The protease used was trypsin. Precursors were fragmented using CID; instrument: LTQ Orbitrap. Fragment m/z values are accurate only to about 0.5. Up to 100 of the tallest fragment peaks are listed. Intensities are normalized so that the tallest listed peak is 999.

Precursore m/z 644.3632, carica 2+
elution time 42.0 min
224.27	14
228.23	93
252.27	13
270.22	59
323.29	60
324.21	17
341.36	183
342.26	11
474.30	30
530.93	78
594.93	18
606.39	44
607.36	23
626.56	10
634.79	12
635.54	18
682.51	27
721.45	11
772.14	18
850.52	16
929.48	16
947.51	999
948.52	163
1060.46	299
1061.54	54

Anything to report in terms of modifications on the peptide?
No, there is none to report.

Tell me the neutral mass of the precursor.
That works out to 1286.712 Da: (m/z − 1.00728) × 2.

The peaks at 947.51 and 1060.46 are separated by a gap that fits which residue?
gap=112.95; residue=leucine or isoleucine (L/I); residue mass=113.08

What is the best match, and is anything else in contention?
VKIPEDTTVSAK, almost certain

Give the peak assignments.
{"b2": 228.23, "b3-18": 323.29, "b3": 341.36, "y9^2": 474.30, "y10^2": 530.93, "y6": 606.39, "y6 M+1": 607.36, "b6": 682.51, "y9-18": 929.48, "y9": 947.51, "y9 M+1": 948.52, "y10": 1060.46, "y10 M+1": 1061.54}

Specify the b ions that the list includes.
b2, b3 and b6.

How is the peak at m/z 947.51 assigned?
m/z 947.51 is due to y9, that is, the last 9 residues (PEDTTVSAK), charge 1+.

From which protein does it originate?
Organic hydroperoxide resistance protein (HB770_06845, A0A2L1CW91, Rhizobium leguminosarum), residues 71 to 82 (shared; other genes: 2).

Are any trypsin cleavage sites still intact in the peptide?
1 altogether: after K2.